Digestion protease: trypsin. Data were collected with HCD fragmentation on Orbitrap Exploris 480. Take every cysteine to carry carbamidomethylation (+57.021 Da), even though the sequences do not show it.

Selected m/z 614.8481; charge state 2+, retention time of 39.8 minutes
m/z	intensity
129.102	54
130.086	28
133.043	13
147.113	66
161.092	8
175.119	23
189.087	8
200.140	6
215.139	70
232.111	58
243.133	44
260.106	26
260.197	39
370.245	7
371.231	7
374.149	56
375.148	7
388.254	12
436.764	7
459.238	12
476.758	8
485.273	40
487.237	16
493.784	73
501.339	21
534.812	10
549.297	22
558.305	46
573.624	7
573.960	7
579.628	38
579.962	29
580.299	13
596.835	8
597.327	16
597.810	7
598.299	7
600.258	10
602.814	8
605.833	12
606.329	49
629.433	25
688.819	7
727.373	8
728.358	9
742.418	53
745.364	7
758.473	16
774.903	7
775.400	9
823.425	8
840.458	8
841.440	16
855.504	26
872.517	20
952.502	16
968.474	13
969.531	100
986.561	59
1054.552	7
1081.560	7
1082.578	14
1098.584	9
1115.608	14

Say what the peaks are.
147.113 (y1 +K); 260.197 (y2 +I); 388.254 (y3 +Q); 501.339 (y4 +L); 629.433 (y5 +K); 758.473 (y6 +E); 872.517 (y7 +N); 436.764 (y7++); 986.561 (y8 +N); 493.784 (y8++); 1115.608 (y9 +E); 558.305 (y9++); 243.133 (b2 +LE); 600.258 (b5 +NNE); 728.358 (b6 +K); 841.440 (b7 +L); 1082.578 (b9 +QI); 129.102 (y1-H2O); 130.086 (y1-NH3); 370.245 (y3-H2O); 371.231 (y3-NH3); 969.531 (y8-NH3); 485.273 (y8-NH3++); 1098.584 (y9-NH3); 549.297 (y9-H2O++); 823.425 (b7-H2O); 215.139 (a2); 606.329 (precursor-NH3++)

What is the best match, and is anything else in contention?
LENNEKLQIK - 0.99

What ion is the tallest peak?
Ion y8-NH3 is the peak at m/z 969.531: the last 8 residues (NNEKLQIK), charge 1+ after loss of ammonia.